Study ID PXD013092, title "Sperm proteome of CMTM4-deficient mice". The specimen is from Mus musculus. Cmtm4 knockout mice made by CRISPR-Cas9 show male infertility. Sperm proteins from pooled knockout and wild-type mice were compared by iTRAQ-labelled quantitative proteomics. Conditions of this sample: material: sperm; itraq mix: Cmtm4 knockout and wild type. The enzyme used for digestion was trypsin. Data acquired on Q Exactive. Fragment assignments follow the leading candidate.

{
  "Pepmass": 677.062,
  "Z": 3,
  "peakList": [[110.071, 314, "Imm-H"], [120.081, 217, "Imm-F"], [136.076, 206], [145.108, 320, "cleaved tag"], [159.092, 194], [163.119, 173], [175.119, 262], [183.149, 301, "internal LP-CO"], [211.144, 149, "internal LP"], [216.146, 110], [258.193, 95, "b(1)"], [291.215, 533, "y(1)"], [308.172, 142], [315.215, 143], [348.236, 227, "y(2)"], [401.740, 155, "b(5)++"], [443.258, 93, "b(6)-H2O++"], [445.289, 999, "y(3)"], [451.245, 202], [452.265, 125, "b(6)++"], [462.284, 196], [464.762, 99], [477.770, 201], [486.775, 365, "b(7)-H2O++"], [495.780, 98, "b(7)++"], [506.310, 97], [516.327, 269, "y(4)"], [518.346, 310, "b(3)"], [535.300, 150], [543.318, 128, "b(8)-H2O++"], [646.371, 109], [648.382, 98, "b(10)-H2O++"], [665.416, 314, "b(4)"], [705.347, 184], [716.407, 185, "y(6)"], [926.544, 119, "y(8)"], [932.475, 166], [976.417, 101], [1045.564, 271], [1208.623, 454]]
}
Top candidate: (itraq4)-LFLFHTSLPIAEAPGK(itraq4) (0.99)
Chemical formula: C92[13C]6H153N21[15N]2O23
Calculated monoisotopic mass: 2028.1652 Da
Intensity explained: 61%
Bond coverage: 12 of 15
Order not shown by the fragments: F2-L3, P9-I10, A11-E12